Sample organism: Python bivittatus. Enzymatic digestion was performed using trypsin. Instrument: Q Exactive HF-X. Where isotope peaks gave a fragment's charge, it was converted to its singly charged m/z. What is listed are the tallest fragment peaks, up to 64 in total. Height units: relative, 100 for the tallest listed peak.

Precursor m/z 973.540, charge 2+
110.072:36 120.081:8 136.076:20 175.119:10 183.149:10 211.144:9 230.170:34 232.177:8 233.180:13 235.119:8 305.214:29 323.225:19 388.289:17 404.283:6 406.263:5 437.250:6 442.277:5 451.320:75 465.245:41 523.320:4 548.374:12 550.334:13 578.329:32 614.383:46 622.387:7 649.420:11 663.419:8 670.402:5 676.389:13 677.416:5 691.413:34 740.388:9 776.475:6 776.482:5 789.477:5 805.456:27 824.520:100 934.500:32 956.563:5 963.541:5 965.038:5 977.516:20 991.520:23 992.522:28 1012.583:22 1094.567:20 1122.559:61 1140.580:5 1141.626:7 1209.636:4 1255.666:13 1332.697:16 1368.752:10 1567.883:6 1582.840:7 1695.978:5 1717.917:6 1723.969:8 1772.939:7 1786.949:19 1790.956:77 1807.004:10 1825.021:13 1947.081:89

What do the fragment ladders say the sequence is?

Precursor: m/z 973.540; charge: 2+; neutral mass: 1945.065 Da.

y series | from C-terminus | start H2O + H+ (19.018):
y1 451.320: +432.302 = K(+304.21)
y2 614.383: +163.063 = Y
y4 824.520: +210.137 = maybe L/I + P; order not shown
y6 1012.583: +188.063 = maybe G + M, or S + T; order not shown
y7 1141.626: +129.043 = E
y8 1255.666: +114.040 = N
y9 1368.752: +113.086 = L/I
Difference between MH+ and the last y ion: 577.32 = maybe C(+57.02) + L/I, or S + W, after taking off the terminal +304.21; order not shown

From a start of one proton (1.007), the b ions read from the N-terminal end:
b1 465.245: +464.238 = C(+57.02) with the terminal +304.21
b2 578.329: +113.084 = L/I
b3 691.413: +113.084 = L/I
b4 805.456: +114.043 = N
b5 934.500: +129.044 = E
b6 991.520: +57.020 = G
b7 1122.559: +131.039 = M
b9 1332.697: +210.138 = maybe L/I + P; order not shown
What remains between the final b ion and the whole peptide (MH+, less water)? 595.37 = maybe K(+304.21) + Y; order not shown

The steps fix [TMTpro]-C[Carbamidomethyl]LLNEGM(210.138 Da)YK[TMTpro], where a mass stands for residues that they leave open. Any L could be I.

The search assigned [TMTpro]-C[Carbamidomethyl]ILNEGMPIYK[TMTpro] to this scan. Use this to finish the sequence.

- PI: calculated 210.137, observed 210.138
Total: 1945.066 Da calculated, 1945.065 Da from the precursor.

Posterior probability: 99%
Labelled peaks: 451.320 = y1, 614.383 = y2, 824.520 = y4, 1012.583 = y6, 1141.626 = y7, 1255.666 = y8, 1368.752 = y9, 465.245 = b1, 578.329 = b2, 691.413 = b3, 805.456 = b4, 934.500 = b5, 991.520 = b6, 1122.559 = b7, 1332.697 = b9, 437.250 = a1, 550.334 = a2, 663.419 = a3, 1094.567 = a7, 183.149 = internal-PI-CO, 211.144 = internal-PI, 136.076 = immonium Y, 305.214 = whole tag, 992.522 = b6 iso1